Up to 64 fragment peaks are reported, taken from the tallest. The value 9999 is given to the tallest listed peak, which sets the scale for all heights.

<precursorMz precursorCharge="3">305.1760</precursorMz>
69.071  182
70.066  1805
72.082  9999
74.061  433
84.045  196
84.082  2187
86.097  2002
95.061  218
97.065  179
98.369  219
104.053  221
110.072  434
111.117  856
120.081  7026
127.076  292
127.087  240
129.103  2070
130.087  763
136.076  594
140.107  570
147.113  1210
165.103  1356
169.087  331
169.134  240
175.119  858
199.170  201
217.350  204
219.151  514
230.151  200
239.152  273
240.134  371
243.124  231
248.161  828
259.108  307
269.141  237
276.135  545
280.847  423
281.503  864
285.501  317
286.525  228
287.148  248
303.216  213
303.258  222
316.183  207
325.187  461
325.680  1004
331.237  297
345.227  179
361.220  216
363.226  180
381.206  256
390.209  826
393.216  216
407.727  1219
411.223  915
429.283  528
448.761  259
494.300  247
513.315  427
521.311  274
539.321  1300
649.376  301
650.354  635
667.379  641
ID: VFQKYTK (0.99)
Modifications: none; Chemical formula: C44H68N10O11; Monoisotopic mass: 912.5069 Da; Share of listed intensity explained: 65%; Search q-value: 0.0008; Observed mass: 912.506 Da
Assignments: y(1) 147.113; y(1)++ 74.061; y(2) 248.161; y(3) 411.223; y(4) 539.321; y(5) 667.379; y(6)++ 407.727; y(1)-H2O 129.103; y(1)-NH3 130.087; y(2)-H2O 230.151; y(3)-H2O 393.216; y(4)-H2O 521.311; y(5)-H2O 649.376; y(5)-NH3 650.354; y(5)-H2O++ 325.187; y(5)-NH3++ 325.680; a(2) 219.151; internal-FQ 276.135; imm. V 72.082; imm. Q-NH3 84.045; imm. K-NH3 84.082; imm. F 120.081; imm. Y 136.076

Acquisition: Sample from Homo sapiens. Cleavage enzyme: trypsin. Spectra from Q Exactive HF, fragmentation method HCD.